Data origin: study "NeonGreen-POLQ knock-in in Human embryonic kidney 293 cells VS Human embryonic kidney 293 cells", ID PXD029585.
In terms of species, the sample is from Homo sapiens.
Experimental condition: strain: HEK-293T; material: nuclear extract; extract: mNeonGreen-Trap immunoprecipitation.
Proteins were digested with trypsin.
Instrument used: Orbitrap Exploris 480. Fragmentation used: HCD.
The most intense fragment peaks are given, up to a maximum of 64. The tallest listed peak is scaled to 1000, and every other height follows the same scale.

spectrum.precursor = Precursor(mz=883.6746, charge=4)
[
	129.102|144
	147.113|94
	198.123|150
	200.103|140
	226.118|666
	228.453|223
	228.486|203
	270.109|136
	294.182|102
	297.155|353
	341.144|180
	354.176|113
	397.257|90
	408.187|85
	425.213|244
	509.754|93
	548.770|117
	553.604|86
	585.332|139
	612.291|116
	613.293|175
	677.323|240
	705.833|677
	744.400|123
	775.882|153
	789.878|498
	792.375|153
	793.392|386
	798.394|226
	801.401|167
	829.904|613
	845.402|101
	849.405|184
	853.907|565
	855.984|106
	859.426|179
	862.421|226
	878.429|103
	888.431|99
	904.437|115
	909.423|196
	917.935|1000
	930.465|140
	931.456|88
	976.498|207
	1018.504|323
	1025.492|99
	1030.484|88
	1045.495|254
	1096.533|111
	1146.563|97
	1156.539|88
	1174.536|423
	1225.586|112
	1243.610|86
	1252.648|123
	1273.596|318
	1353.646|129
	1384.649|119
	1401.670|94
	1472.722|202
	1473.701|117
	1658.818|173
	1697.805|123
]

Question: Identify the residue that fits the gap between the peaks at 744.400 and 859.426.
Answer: Gap of 115.026 observed, consistent with residue mass 115.027 for aspartate (D).

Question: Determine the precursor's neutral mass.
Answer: Neutral mass: 3530.669 Da; formula: (m/z − 1.00728) × 4.

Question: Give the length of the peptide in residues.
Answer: The peptide has 32 residues.

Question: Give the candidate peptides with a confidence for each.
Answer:
#1 LRTVDTDSHAEQGPAQQPQAQVEDADAFEHIK (99%)

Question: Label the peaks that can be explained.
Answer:
  147.113 y1
  397.257 y3
  744.400 y6
  859.426 y7
  930.465 y8
  1045.495 y9
  1174.536 y10
  1273.596 y11
  425.213 y11^3
  1401.670 y12
  1472.722 y13
  1697.805 y15
  849.405 y15^2
  585.332 b5
  801.401 b7
  888.431 b8
  1025.492 b9
  1096.533 b10
  548.770 b10^2
  1225.586 b11
  613.293 b11^2
  1353.646 b12
  677.323 b12^2
  705.833 b13^2
  789.878 b15^2
  853.907 b16^2
  917.935 b17^2
  612.291 b17^3
  1030.484 b19^2
  129.102 y1-H2O
  1156.539 y10-H2O
  1384.649 y12-NH3
  792.375 y14-NH3^2
  904.437 y16-H2O^2
  845.402 b16-NH3^2
  909.423 b17-NH3^2
  198.123 internal QP-CO
  200.103 internal AQ
  226.118 internal QP
  297.155 internal PAQ
  354.176 internal QQP

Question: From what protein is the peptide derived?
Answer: Midasin (MDN1, Q9NU22), residues 5121 to 5152.

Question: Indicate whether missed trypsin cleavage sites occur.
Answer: 1 skipped, after R2.

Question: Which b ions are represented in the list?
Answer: b5, b7, b8, b9, b10, b11, b12, b13, b15, b16, b17 and b19.

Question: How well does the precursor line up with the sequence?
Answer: Computed m/z 883.6738, giving +0.9 ppm error.